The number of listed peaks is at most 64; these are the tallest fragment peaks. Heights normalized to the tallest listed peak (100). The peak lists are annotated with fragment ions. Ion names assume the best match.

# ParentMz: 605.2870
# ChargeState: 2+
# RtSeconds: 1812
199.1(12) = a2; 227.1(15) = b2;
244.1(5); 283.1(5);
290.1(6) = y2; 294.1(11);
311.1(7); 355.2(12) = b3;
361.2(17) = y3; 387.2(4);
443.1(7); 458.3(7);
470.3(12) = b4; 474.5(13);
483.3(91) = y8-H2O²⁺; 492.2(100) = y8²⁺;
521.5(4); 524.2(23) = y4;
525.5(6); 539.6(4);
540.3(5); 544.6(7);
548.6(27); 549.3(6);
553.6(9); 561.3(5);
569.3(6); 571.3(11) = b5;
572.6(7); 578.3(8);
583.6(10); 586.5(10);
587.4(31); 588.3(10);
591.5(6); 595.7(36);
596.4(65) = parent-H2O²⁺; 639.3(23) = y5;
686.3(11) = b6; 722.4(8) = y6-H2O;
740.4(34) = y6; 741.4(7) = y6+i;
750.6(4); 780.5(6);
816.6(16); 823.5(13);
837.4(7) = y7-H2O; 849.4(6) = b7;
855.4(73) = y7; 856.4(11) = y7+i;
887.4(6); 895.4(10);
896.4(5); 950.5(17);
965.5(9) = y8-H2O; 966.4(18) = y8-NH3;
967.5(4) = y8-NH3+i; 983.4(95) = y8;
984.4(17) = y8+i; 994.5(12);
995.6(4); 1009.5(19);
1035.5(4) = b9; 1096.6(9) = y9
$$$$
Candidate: LLQDTDYADR
Certainty: 0.90
Formula: C51H80N14O20; Precursor error: -6.5 ppm; Backbone bonds with an ion: 9 of 9; Observed mass: 1208.559 Da

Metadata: Cleavage enzyme: trypsin. How were the spectra acquired? On LTQ Orbitrap Velos, using CID. The fragment scans are low resolution (about ±0.5 m/z).